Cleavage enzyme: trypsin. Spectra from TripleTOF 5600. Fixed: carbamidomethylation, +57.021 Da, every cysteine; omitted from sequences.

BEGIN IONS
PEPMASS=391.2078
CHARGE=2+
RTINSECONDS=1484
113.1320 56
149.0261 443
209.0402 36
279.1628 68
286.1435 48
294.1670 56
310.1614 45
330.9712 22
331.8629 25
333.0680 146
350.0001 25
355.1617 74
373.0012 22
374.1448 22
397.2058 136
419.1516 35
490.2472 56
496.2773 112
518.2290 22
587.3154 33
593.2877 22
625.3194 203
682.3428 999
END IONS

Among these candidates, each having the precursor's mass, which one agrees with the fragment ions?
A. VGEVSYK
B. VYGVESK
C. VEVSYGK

Selected: A, VGEVSYK.

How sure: 98%
Ions assigned: b3 286.1435, y3 397.2058, y4 496.2773, y5 625.3194, y6 682.3428